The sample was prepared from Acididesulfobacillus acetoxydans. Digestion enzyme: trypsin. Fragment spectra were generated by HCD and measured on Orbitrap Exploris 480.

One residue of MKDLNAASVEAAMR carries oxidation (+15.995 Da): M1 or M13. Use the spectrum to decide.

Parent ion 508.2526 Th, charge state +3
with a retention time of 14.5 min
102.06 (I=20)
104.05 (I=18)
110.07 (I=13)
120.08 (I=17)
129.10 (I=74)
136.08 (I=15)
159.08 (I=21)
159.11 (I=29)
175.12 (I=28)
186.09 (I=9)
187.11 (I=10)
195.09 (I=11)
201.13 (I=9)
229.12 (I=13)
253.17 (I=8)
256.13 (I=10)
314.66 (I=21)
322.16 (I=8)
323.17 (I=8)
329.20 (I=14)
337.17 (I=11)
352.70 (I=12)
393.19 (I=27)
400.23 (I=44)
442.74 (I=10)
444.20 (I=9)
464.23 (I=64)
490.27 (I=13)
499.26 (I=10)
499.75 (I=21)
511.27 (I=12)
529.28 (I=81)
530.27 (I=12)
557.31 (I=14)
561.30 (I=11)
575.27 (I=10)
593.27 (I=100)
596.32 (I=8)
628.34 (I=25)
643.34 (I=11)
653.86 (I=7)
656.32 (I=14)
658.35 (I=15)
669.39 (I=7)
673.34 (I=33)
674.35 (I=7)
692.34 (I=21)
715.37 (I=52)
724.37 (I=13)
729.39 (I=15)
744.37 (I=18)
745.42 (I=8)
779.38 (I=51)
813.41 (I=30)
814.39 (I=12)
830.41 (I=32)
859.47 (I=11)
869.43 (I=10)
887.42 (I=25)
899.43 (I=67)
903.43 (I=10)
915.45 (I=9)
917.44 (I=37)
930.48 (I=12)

Localized to M13: MKDLNAASVEAAM(+15.99)R. y4 at 464.23, y5 at 593.27 and y7 at 779.38 can be explained by M13 but not by M1.

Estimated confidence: 98%
Peak identities:
| m/z | ion |
|---|---|
| 593.27 | y5 |
| 529.28 | y5-CH4SO |
| 464.23 | y4 |
| 715.37 | y7-CH4SO |
| 779.38 | y7 |
| 400.23 | y4-CH4SO |
| 673.34 | b6 |
| 175.12 | y1 |
| 393.19 | y3 |
| 692.34 | y6 |
| 102.06 | E immonium |
| 104.05 | M immonium |
| 744.37 | b7 |
| 656.32 | b6-NH3 |
| 329.20 | y3-CH4SO |
| 930.48 | b9 |
| 814.39 | b8-NH3 |
| 530.27 | b10 2+ |
| 337.17 | b6 2+ |
| 575.27 | y5-H2O |
| 903.43 | y9-H2O |
| 322.16 | y2 |